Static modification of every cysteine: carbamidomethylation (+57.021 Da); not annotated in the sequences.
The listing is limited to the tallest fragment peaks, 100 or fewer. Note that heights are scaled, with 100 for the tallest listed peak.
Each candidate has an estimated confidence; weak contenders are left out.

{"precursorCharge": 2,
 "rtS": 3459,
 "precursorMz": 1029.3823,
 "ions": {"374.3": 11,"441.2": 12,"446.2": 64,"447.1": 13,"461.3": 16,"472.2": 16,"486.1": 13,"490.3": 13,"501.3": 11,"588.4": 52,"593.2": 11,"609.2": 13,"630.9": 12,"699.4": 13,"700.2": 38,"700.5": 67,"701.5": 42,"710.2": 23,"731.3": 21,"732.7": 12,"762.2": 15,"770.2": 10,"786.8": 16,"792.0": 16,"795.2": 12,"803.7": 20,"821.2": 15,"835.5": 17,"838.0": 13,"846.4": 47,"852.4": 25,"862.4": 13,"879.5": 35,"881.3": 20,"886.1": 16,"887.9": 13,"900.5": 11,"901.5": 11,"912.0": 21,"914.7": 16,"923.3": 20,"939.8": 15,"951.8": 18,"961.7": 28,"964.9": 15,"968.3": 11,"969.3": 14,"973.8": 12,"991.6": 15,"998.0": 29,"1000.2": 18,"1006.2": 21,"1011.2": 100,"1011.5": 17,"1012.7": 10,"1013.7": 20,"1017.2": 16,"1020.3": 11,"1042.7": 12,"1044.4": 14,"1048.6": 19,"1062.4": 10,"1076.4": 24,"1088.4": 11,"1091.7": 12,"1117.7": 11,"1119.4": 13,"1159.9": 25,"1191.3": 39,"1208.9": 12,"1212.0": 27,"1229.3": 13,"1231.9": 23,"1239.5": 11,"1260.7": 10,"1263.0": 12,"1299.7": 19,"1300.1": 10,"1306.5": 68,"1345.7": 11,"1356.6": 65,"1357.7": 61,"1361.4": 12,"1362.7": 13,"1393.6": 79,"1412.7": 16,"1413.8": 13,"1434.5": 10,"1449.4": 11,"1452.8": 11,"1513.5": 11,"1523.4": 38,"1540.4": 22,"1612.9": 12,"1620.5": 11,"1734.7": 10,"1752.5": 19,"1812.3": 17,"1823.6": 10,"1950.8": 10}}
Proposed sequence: SFADDESDDDDEEAAAEAR
How sure: secure
Modified residues: none
Elemental formula: C80H116N22O42
Theoretical neutral mass: 2056.7617 Da
Error: -5.7 ppm
Backbone bonds with an ion: 9 of 18
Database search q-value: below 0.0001
Precursor neutral mass: 2056.750 Da
Order not fixed by the main ion series: S1-F2, D4-E6, A16-R19
Peak labels: 446.2 is y(4), 447.1 is y(4) isotope, 588.4 is y(6), 699.4 is y(7)-H2O, 846.4 is y(8), 1020.3 is precursor-H2O 2+, 1076.4 is y(10), 1191.3 is y(11), 1306.5 is y(12), 1393.6 is y(13), 1523.4 is b(14)-H2O, 1752.5 is y(16), 1823.6 is y(17)

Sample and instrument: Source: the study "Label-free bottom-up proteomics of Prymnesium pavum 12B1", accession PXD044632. Organism: Prymnesium parvum. Sample details: strain: 12B1; material: lyophilized cell pellet; extract: tryptic peptides (urea/SDS lysate). Protease for the digest: trypsin. Mass spectrometer: Orbitrap Fusion. Fragmentation method: CID. Fragment tolerance: 0.5 m/z.